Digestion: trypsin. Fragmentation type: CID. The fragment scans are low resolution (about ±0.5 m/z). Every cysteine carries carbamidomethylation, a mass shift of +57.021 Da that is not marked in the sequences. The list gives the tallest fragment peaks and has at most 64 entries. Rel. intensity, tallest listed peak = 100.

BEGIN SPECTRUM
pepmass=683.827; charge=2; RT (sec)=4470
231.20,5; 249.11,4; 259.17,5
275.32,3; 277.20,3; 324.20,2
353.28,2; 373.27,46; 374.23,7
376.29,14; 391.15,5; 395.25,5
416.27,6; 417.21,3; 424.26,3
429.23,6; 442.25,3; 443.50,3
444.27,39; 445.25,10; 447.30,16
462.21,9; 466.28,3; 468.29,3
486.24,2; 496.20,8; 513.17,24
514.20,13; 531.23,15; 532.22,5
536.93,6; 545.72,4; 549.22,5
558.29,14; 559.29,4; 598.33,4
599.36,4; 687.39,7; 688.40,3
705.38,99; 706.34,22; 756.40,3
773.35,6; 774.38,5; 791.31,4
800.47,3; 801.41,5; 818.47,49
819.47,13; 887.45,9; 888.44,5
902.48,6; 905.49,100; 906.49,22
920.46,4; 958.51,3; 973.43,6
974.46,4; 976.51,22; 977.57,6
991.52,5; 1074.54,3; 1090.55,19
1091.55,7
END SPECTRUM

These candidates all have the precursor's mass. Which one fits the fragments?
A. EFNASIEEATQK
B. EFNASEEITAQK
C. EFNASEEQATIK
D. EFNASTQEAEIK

Pick A, EFNASIEEATQK.

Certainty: secure, 99%
Assigned peaks: 249.11 [a2] | 259.17 [b2-H2O] | 275.32 [y2] | 277.20 [b2] | 353.28 [y6++] | 373.27 [b3-H2O] | 376.29 [y3] | 391.15 [b3] | 429.23 [y4-H2O] | 444.27 [b4-H2O or y8-H2O++] | 447.30 [y4] | 462.21 [b4] | 531.23 [b5-H2O] | 549.22 [b5] | 558.29 [y5-H2O] | 687.39 [y6-H2O] | 705.38 [y6] | 706.34 [y6 13C] | 773.35 [b7-H2O] | 791.31 [b7] | 800.47 [y7-H2O] | 801.41 [y7-NH3] | 818.47 [y7] | 819.47 [y7 13C] | 887.45 [y8-H2O] | 902.48 [b8-H2O] | 905.49 [y8] | 906.49 [y8 13C] | 920.46 [b8] | 958.51 [y9-H2O] | 973.43 [b9-H2O] | 976.51 [y9] | 977.57 [y9 13C] | 991.52 [b9] | 1074.54 [b10-H2O] | 1090.55 [y10] | 1091.55 [y10 13C]